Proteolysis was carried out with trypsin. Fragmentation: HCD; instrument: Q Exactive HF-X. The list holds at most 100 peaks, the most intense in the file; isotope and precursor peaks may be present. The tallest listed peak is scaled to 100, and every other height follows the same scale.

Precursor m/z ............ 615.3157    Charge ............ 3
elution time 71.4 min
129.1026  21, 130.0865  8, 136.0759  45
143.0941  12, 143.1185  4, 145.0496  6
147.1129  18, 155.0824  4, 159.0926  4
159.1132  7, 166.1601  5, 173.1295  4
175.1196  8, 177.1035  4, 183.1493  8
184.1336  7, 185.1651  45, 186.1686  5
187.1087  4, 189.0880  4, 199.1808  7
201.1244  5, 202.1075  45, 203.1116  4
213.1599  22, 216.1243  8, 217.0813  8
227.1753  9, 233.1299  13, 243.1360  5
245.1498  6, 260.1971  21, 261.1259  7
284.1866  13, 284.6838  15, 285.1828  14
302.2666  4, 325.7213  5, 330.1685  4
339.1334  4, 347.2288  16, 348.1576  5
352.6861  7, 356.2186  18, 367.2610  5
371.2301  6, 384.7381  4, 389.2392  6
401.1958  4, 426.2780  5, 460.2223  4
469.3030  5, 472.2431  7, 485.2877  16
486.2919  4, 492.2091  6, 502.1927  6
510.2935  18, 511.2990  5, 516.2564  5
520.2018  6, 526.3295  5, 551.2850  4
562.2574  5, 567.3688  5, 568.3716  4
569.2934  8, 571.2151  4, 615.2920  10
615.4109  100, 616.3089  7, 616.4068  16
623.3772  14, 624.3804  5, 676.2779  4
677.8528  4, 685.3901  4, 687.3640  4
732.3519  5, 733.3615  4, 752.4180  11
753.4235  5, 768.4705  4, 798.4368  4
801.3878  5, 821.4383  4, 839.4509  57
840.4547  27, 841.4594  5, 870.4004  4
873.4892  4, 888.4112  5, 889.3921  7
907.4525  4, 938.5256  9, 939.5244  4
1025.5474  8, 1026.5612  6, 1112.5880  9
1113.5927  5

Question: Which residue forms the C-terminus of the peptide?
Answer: Lysine, i.e. K.

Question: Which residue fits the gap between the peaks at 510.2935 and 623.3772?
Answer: Measured gap 113.0837 versus residue mass 113.0841: a match to leucine or isoleucine (L/I).

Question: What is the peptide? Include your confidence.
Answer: IVSN[Deamidated]GPYSSVSEIYSIK
Match probability: 95%
Lower-ranked matches: nothing close

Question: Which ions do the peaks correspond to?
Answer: y1-H2O+ = 129.1026; y1-NH3+ = 130.0865; imm. Y = 136.0759; y1+ = 147.1129; internal GP = 155.0824; internal VS-CO = 159.1132; internal SI-CO = 173.1295; a2+ = 185.1651; a2+ isotope = 186.1686; internal VS = 187.1087; internal SE-CO = 189.0880; internal SI = 201.1244; b2+ = 213.1599; internal SE = 217.0813; internal PY-CO = 233.1299; internal EI = 243.1360; y2+ = 260.1971; internal PY = 261.1259; internal SEI = 330.1685; y3+ = 347.2288; internal PYS = 348.1576; b5+ = 472.2431; y4+ = 510.2935; y4+ isotope = 511.2990; b6-H2O+ = 551.2850; b6+ = 569.2934; y5+ = 623.3772; y5+ isotope = 624.3804; y12-H2O++ = 677.8528; b7+ = 732.3519; b7+ isotope = 733.3615; y6+ = 752.4180; y6+ isotope = 753.4235; b8-H2O+ = 801.3878; y7-H2O+ = 821.4383; y7+ = 839.4509; y7+ isotope = 840.4547; y7+ 2nd isotope = 841.4594; b9-H2O+ = 888.4112; b9-NH3+ = 889.3921; y8+ = 938.5256; y8+ isotope = 939.5244; y9+ = 1025.5474; y10+ = 1112.5880; y10+ isotope = 1113.5927

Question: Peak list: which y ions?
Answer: y1, y2, y3, y4, y5, y6, y7, y8, y9 and y10.

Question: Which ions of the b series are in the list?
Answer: b2, b5, b6 and b7.